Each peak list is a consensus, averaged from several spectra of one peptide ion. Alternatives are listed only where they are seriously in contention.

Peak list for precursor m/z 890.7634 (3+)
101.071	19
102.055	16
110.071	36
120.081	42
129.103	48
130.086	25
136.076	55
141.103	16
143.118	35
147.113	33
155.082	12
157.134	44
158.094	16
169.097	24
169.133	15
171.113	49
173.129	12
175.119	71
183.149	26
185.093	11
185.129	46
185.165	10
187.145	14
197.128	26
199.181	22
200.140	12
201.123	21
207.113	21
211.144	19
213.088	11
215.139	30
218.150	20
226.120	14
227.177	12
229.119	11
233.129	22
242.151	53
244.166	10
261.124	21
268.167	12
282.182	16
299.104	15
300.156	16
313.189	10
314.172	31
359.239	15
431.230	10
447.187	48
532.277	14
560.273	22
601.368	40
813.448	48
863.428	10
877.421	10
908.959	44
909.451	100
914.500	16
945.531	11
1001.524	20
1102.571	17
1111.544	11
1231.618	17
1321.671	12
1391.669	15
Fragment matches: 102.06 -> imm(E), 136.08 -> imm(Y), 143.12 -> a2, 158.09 -> y1-NH3, 171.11 -> b2, 175.12 -> y1, 242.15 -> b3, 300.16 -> internal ADL, 314.17 -> internal ELA, 359.24 -> y3, 447.19 -> internal PYAD, 560.27 -> internal PYADL, 601.37 -> y5, 813.45 -> y7, 914.50 -> y8, 1001.52 -> y9, 1102.57 -> y10, 1231.62 -> y11
Assignment: GLAYAPYADLVWC[Oxidation]ETSTPDLELAR
Estimated probability: 0.90
Runners-up: -
Modifications: oxidation on C13 | Elemental formula: C120H180N28O39S | Theoretical neutral mass: 2669.2683 Da | Intensity explained: 37% | Species: Escherichia coli

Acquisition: Derived from Escherichia coli. The peptide ions were fragmented by HCD.